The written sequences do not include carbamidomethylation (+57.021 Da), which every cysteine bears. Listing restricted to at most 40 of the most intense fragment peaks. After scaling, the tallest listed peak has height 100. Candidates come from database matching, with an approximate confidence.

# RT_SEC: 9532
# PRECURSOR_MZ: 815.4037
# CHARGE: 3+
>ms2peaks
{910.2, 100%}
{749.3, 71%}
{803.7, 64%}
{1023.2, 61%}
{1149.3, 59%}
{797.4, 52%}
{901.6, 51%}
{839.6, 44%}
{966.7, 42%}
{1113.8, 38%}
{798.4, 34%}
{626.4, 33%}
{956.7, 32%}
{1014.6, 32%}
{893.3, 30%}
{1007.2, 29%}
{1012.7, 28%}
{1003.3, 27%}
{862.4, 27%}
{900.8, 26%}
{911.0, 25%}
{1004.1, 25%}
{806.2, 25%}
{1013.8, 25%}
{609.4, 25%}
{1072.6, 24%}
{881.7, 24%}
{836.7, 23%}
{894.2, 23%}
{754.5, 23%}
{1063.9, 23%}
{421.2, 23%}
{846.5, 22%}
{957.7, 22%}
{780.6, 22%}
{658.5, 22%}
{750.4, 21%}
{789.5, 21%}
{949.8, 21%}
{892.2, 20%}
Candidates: {"NGEVLLGAMNFFTSTINTLCNK": "90%"}
Modifications: only the fixed ones | Formula: C106H170N28O34S2 | Cleavages seen: 10 of 21 | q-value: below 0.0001 | Stretches of unproven order: N1-E3, N10-T15, N17-L19, C20-K22
Ions assigned:
y3	421.2
y6	749.3
y7	862.4
y13^2+	780.6
y15^2+	881.7
y16^2+	910.2
y17^2+	966.7
y18^2+	1023.2
y19^2+	1072.6
b6	626.4
b8	754.5
b19^2+	1012.7
b6-17	609.4
b16-18^2+	839.6
y6 13C	750.4

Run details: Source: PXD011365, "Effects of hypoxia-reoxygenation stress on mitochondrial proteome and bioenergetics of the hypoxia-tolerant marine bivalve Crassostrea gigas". Organism(s): Magallana gigas. Sample conditions: material: gill mitochondria; extract: phosphoprotein-enriched mitochondrial proteins. The protease here was trypsin. Spectra were acquired by CID fragmentation. Low-resolution MS/MS; allow 0.5 m/z on fragment masses.